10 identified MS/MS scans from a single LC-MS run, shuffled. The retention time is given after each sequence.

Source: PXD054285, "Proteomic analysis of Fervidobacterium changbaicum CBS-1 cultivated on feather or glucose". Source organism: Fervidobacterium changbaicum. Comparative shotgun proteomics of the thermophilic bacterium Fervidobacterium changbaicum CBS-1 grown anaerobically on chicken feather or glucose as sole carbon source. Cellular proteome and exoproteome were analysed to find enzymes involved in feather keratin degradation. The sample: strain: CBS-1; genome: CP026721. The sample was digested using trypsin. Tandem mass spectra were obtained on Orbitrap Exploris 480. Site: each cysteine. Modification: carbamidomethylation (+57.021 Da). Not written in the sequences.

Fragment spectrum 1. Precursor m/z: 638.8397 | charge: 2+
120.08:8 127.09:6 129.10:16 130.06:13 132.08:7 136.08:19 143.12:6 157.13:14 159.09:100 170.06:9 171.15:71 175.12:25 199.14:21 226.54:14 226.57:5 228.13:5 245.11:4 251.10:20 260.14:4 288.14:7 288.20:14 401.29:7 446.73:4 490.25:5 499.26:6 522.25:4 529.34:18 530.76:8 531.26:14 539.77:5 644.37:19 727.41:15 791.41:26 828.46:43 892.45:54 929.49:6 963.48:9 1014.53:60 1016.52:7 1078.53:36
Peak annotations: 159.09 [W immonium], 171.15 [a2], 175.12 [y1], 199.14 [b2], 288.20 [y2], 401.29 [y3], 446.73 [y7(2+)], 529.34 [y4], 530.76 [y8-H2O(2+)], 531.26 [y8-NH3(2+)], 539.77 [y8(2+)], 644.37 [y5], 727.41 [y6-CH4SO], 791.41 [y6], 828.46 [y7-CH4SO], 892.45 [y7], 1014.53 [y8-CH4SO], 1078.53 [y8]
Call: VVWTM[+15.9949]DQILR
Conf.: 0.99
tR = 66.1 min

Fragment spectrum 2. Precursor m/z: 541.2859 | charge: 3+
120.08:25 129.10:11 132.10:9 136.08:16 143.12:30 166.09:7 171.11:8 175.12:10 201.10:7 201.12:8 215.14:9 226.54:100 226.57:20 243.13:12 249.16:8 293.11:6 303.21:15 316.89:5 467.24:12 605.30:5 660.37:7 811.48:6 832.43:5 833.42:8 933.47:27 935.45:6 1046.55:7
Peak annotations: 136.08 [Y immonium], 143.12 [a2], 171.11 [b2], 175.12 [y1], 303.21 [y2], 467.24 [y8(2+)], 605.30 [y10(2+)], 660.37 [y5], 832.43 [y7], 933.47 [y8], 1046.55 [y9]
Call: GLLEYLTGDLEDKR
Conf.: 0.99
tR = 88.5 min

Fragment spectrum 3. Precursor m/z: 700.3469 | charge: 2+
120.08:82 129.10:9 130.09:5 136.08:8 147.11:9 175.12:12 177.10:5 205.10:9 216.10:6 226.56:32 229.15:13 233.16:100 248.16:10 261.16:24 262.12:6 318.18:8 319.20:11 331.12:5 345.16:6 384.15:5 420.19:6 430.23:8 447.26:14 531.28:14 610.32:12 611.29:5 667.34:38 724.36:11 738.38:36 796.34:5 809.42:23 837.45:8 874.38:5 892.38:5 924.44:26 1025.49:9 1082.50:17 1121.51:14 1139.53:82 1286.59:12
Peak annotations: 120.08 [F immonium], 129.10 [y1-H2O], 130.09 [y1-NH3], 136.08 [Y immonium], 147.11 [y1], 177.10 [FG-CO internal], 205.10 [FG internal], 216.10 [GGT internal], 233.16 [a2], 248.16 [y2], 261.16 [b2], 262.12 [FGG internal], 318.18 [b3], 319.20 [y3], 331.12 [GGTD internal], 420.19 [AGYQ internal], 430.23 [y4-NH3], 447.26 [y4], 610.32 [y5], 667.34 [y6], 738.38 [y7], 809.42 [y8], 924.44 [y9], 1025.49 [y10], 1082.50 [y11], 1121.51 [y12-H2O], 1139.53 [y12], 1286.59 [y13]
Call: IFGGTDAAGYQATK
Conf.: 0.99
tR = 42.0 min

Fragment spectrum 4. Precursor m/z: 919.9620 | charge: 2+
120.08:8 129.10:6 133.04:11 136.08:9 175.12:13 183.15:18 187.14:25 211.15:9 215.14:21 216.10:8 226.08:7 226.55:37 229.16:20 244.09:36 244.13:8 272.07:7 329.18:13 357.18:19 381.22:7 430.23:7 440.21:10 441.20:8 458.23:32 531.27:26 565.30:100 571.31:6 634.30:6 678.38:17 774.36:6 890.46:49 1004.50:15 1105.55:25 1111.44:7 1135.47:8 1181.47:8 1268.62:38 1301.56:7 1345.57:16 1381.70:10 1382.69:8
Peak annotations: 120.08 [F immonium], 129.10 [y1-H2O], 136.08 [Y immonium], 183.15 [IP-CO internal], 187.14 [a2], 211.15 [IP internal], 215.14 [b2], 216.10 [TN internal], 226.08 [NE-H2O internal], 244.09 [NE internal], 329.18 [b3], 357.18 [LNE internal], 381.22 [y3], 430.23 [a4], 440.21 [b4-H2O], 441.20 [b4-NH3], 458.23 [b4], 565.30 [y5], 571.31 [b5], 678.38 [y6], 890.46 [y8], 1004.50 [y9], 1105.55 [y10], 1268.62 [y11], 1381.70 [y12]
Call: TLNEIYTNPDIPSSFK
Conf.: 0.99
tR = 74.5 min

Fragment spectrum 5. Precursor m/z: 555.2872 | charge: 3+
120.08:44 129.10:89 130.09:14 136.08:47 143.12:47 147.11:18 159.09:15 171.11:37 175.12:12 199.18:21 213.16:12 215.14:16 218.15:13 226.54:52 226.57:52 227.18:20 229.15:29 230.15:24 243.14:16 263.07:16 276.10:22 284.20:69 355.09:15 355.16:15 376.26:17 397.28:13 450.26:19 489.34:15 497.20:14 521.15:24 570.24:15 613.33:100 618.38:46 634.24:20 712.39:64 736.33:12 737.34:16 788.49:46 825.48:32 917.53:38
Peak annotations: 129.10 [y1-H2O], 130.09 [y1-NH3], 147.11 [y1], 263.07 [b2], 376.26 [y3], 450.26 [y8-H2O(2+)], 489.34 [y4], 521.15 [b4], 570.24 [b5-CH4SO], 618.38 [y5], 634.24 [b5], 788.49 [y7], 917.53 [y8]
Call: M[+15.9949]DEELLEGIEITKK
Conf.: 0.99
tR = 64.6 min

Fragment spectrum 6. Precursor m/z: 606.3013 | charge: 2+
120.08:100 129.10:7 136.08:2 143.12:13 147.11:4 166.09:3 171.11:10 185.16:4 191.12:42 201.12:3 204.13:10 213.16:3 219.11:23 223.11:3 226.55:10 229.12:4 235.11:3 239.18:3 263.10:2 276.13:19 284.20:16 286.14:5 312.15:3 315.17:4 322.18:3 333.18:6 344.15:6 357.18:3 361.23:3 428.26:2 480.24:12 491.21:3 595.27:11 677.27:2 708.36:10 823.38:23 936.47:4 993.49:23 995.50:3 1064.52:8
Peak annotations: 120.08 [F immonium], 129.10 [y1-H2O], 143.12 [GI-CO internal], 147.11 [y1], 171.11 [GI internal], 191.12 [a2], 201.12 [ID-CO internal], 204.13 [y2], 219.11 [b2], 229.12 [ID internal], 235.11 [DF-CO internal], 263.10 [DF internal], 276.13 [b3], 286.14 [GID internal], 315.17 [y3-H2O], 333.18 [y3], 344.15 [DID internal], 357.18 [AGID internal], 480.24 [y4], 491.21 [DIDF internal], 595.27 [y5], 708.36 [y6], 823.38 [y7], 936.47 [y8], 993.49 [y9], 1064.52 [y10]
Call: FAGIDIDFEGK
Conf.: 0.99
tR = 80.8 min

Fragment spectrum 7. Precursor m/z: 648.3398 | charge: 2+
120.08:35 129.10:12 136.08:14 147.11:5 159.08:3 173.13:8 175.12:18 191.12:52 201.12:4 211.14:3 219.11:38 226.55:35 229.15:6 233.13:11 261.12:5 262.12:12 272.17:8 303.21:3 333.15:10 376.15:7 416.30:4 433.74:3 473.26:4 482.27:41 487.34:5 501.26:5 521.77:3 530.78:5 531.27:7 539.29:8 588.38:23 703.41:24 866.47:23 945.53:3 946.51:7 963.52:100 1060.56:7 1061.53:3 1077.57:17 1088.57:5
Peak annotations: 120.08 [F immonium], 136.08 [Y immonium], 175.12 [y1], 191.12 [a2], 219.11 [b2], 233.13 [PY-CO internal], 261.12 [PY internal], 262.12 [FN internal], 303.21 [y2], 333.15 [b3], 376.15 [PYD internal], 416.30 [y3], 433.74 [y7(2+)], 473.26 [y8-H2O(2+)], 482.27 [y8(2+)], 487.34 [y4], 530.78 [y9-NH3(2+)], 539.29 [y9(2+)], 588.38 [y5], 703.41 [y6], 866.47 [y7], 963.52 [y8], 1077.57 [y9]
Call: AFNPYDTAIKR
Conf.: 0.99
tR = 58.8 min

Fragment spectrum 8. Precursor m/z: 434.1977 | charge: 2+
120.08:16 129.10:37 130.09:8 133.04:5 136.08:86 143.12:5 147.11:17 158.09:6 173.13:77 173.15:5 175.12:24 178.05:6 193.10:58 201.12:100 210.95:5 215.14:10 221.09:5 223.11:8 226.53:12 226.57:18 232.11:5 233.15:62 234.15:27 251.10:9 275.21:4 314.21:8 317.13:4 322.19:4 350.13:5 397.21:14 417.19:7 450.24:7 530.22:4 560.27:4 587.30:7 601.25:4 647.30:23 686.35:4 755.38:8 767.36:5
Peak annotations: 129.10 [y1-H2O], 130.09 [y1-NH3], 136.08 [Y immonium], 147.11 [y1], 193.10 [a2], 221.09 [b2], 234.15 [y2], 397.21 [y3], 560.27 [y4], 647.30 [y5]
Call: GYSYYSK
Conf.: 0.99
tR = 22.3 min

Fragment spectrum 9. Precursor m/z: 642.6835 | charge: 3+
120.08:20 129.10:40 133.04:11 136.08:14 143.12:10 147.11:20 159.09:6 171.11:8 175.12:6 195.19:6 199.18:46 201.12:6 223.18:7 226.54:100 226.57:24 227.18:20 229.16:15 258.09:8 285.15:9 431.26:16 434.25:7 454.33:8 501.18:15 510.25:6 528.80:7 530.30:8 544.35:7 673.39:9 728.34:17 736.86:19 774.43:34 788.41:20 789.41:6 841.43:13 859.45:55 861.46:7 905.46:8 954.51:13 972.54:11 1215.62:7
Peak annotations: 129.10 [y1-H2O], 133.04 [C(cam) immonium], 143.12 [LG-CO internal], 147.11 [y1], 171.11 [LG internal], 199.18 [a2], 227.18 [b2], 285.15 [LGN internal], 431.26 [y4], 454.33 [b4], 501.18 [PCNE internal], 544.35 [y5], 673.39 [y6], 728.34 [y13-NH3(2+)], 736.86 [y13(2+)], 788.41 [y7], 859.45 [y8], 954.51 [b8], 972.54 [y9], 1215.62 [y11]
Call: IIKVPCNEIADELGNLK
Conf.: 0.99
tR = 75.3 min

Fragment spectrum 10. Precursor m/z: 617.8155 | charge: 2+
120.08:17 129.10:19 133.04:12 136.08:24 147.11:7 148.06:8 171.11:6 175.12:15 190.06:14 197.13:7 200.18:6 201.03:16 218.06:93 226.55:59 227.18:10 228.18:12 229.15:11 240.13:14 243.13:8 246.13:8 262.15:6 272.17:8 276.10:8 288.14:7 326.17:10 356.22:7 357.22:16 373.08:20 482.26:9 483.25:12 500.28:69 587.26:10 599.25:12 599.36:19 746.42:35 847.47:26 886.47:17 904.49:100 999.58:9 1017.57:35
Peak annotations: 120.08 [F immonium], 133.04 [C(cam) immonium], 148.06 [y1], 171.11 [IG internal], 190.06 [a2], 197.13 [VP internal], 218.06 [b2], 483.25 [y4-NH3], 500.28 [y4], 746.42 [y6], 847.47 [y7], 886.47 [y8-H2O], 904.49 [y8], 1017.57 [y9]
Call: GCIGTFVPVRE
Conf.: 0.99
tR = 60.6 min